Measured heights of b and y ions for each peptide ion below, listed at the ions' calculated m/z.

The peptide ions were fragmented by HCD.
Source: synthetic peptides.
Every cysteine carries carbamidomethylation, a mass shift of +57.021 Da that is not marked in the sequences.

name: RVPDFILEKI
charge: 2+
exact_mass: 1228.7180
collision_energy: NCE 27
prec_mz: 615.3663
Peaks
132.102=30 "y1"
256.177=30 "b2"
260.197=330 "y2"
364.708=40 "b6++"
389.239=110 "y3"
421.250=60 "b7++"
439.255=40 "y7++"
468.257=170 "b4"
485.771=40 "b8++"
502.324=70 "y4"
549.819=40 "b9++"
728.409=380 "b6"
762.476=60 "y6"
841.493=510 "b7"
970.536=1000 "b8"
974.556=20 "y8"
1073.624=20 "y9"
1098.631=50 "b9"
END

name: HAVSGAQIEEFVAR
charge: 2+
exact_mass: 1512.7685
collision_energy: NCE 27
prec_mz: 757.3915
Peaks
175.119=50 "y1"
209.103=1000 "b2"
246.156=30 "y2"
308.172=340 "b3"
345.224=20 "y3"
395.204=90 "b4"
452.225=40 "b5"
492.293=50 "y4"
523.262=70 "b6"
603.809=10 "y11++"
621.336=50 "y5"
651.321=50 "b7"
653.344=10 "y12++"
688.862=20 "y13++"
750.378=90 "y6"
764.405=40 "b8"
863.462=70 "y7"
893.448=20 "b9"
991.521=60 "y8"
1022.490=20 "b10"
1062.558=50 "y9"
1119.579=130 "y10"
1206.611=380 "y11"
1268.627=10 "b12"
1305.680=430 "y12"
1339.664=10 "b13"
1376.717=140 "y13"
END

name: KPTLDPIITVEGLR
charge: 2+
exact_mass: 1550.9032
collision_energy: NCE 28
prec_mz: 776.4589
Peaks
226.155=286 "b2"
345.224=71 "y3"
440.287=71 "b4"
555.314=643 "b5"
674.383=71 "y6"
712.411=428 "y13++"
997.604=1000 "y9"
1112.631=214 "y10"
1225.715=71 "y11"
1326.763=143 "y12"
END

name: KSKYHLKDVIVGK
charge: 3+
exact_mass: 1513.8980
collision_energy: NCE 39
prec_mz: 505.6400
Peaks
147.113=565 "y1"
204.134=1000 "y2"
216.134=174 "b2"
303.203=456 "y3"
344.229=43 "b3"
379.742=22 "y7++"
416.287=130 "y4"
500.782=87 "b8++"
504.814=87 "y9++"
515.355=87 "y5"
550.317=174 "b9++"
586.345=87 "y10++"
606.859=65 "b10++"
630.382=130 "y6"
644.352=65 "b5"
650.393=43 "y11++"
693.909=152 "y12++"
757.436=130 "b6"
758.477=152 "y7"
871.561=87 "y8"
1000.557=22 "b8"
1008.620=43 "y9"
1099.626=43 "b9"
END

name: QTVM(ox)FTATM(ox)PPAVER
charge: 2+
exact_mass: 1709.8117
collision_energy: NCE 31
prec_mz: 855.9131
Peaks
175.119=120 "y1"
230.114=120 "b2"
304.162=90 "y2"
329.182=70 "b3"
403.230=30 "y3"
474.267=20 "y4"
476.217=70 "b4"
571.320=80 "y5"
623.286=10 "b5"
668.373=1000 "y6"
691.826=10 "y12++"
741.360=10 "y13++"
815.408=440 "y7"
916.456=290 "y8"
987.493=300 "y9"
1043.454=10 "b9"
1088.541=310 "y10"
1235.609=220 "y11"
1382.644=100 "y12"
1481.713=30 "y13"
END

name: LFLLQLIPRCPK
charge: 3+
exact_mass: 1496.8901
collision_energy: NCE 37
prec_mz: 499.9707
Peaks
147.113=20 "y1"
244.166=50 "y2"
261.160=380 "b2"
329.179=60 "y5++"
374.244=60 "b3"
385.721=30 "y6++"
404.196=40 "y3"
442.263=10 "y7++"
506.292=100 "y8++"
560.297=40 "y4"
562.834=140 "y9++"
615.386=20 "b5"
619.376=60 "y10++"
657.350=1000 "y5"
692.910=20 "y11++"
770.434=330 "y6"
883.518=480 "y7"
1011.577=250 "y8"
1124.661=80 "y9"
END

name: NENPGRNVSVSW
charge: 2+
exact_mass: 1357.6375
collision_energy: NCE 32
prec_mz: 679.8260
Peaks
205.097=590 "y1"
244.093=450 "b2"
292.129=1000 "y2"
358.136=130 "b3"
391.681=20 "b7++"
441.215=50 "b8++"
484.731=60 "b9++"
501.262=40 "y9++"
668.311=50 "b6"
782.354=80 "b7"
847.442=50 "y7"
881.422=180 "b8"
904.464=40 "y8"
968.454=280 "b9"
1001.516=730 "y9"
1067.523=640 "b10"
1115.559=300 "y10"
1154.555=270 "b11"
END

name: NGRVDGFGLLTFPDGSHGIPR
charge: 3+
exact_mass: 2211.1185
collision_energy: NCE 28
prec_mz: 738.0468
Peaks
175.119=40 "y1"
272.172=100 "y2"
290.172=30 "y5++"
300.148=20 "b6++"
362.198=100 "y7++"
385.256=20 "y3"
402.193=40 "b8++"
427.241=20 "b4"
442.277=70 "y4"
458.735=110 "b9++"
468.238=530 "y9++"
515.277=70 "b10++"
541.773=190 "y10++"
542.268=160 "b5"
565.801=150 "b11++"
579.336=30 "y5"
592.296=50 "y11++"
648.838=30 "y12++"
666.368=20 "y6"
723.390=150 "y7"
746.358=60 "b7"
803.379=270 "b8"
838.417=100 "y8"
885.932=40 "b17++"
914.442=40 "b18++"
916.464=390 "b9"
935.469=1000 "y9"
970.984=30 "b19++"
1029.548=130 "b10"
1082.538=180 "y10"
1130.595=150 "b11"
1183.585=140 "y11"
1277.664=120 "b12"
1296.670=30 "y12"
1489.743=20 "b14"
END